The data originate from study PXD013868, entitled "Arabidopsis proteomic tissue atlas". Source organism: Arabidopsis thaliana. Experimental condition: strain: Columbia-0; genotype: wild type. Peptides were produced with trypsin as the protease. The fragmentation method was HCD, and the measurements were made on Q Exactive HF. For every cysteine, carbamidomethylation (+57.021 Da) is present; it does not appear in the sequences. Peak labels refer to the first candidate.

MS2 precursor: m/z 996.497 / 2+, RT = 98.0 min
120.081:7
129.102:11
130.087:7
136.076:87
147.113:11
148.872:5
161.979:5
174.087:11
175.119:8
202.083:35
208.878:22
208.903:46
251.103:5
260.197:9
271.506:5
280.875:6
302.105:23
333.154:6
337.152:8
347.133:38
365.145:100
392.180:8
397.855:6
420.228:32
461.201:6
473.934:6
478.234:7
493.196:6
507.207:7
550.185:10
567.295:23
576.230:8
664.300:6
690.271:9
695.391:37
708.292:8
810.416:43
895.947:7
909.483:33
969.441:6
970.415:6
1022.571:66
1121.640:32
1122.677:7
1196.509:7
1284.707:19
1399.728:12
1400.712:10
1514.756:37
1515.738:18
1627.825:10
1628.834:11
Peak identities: y1 +K (147.113); y2 +L (260.197); y3 +C (420.228); y4 +F (567.295); y5 +K (695.391); y6 +D (810.416); y7 +V (909.483); y8 +L (1022.571); y9 +V (1121.640); y10 +Y (1284.707); y11 +D (1399.728); y12 +D (1514.756); y13 +L (1627.825); y14++ +Y (895.947); b2 +NS (202.083); b3 +Y (365.145); b4 +L (478.234); b8 (970.415); y1-H2O (129.102); y1-NH3 (130.087); b3-H2O (347.133); b4-NH3 (461.201); b5-NH3 (576.230); b6-H2O (690.271); a2 (174.087); a3 (337.152); int SY (251.103); int YLD (392.180); int DDYV (493.196); int YLDD (507.207); imm(F) (120.081); imm(Y) (136.076); y13 13C (1628.834)
Likeliest peptide: NSYLDDYVLVDKFCLK (0.99)
Modifications: only the fixed ones
Formula: C91H138N20O28S
Share of listed intensity explained: 78%
Cleavages seen: 14 of 15
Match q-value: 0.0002